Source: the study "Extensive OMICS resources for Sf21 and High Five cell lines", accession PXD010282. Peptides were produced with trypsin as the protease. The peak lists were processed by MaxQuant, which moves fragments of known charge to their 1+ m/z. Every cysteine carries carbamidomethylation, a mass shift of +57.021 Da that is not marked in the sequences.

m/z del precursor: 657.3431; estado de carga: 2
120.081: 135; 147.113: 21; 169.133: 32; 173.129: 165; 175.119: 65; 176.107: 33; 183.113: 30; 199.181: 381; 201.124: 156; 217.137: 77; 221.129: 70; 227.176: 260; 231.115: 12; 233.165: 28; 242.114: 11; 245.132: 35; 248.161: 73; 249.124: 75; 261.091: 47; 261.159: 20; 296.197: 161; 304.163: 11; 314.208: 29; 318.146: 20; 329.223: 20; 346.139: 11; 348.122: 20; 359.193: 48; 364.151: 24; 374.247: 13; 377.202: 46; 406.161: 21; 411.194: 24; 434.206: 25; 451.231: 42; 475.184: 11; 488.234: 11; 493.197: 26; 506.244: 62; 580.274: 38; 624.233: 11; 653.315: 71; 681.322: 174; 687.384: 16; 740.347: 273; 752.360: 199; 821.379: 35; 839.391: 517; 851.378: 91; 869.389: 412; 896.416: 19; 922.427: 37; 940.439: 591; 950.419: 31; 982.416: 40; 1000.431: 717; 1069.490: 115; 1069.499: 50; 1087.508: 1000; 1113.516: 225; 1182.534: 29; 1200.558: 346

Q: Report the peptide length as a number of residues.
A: 11 amino acid residues.

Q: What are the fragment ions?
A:
175.119: y(1) +R
304.163: y(2) +E
451.231: y(3) +F
580.274: y(4) +E
681.322: y(5) +T
752.360: y(6) +A
839.391: y(7) +S
940.439: y(8) +T
1087.508: y(9) +F
227.176: b(2) +LL
374.247: b(3) +F
434.206: y(3)-17
821.379: y(7)-18
411.194: y(7)-18^2
922.427: y(8)-18
1069.499: y(9)-18
199.181: a(2)
221.129: internal-FT-28
231.115: internal-FT-18
233.165: internal-LF-28
249.124: internal-FT
261.159: internal-LF
406.161: internal-EFE
120.081: imm(F)

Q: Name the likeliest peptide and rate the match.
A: LLFTSATEFER
ID confidence: 99%

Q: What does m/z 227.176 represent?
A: m/z 227.176 is b(2): the first 2 residues (LL), charge 1+.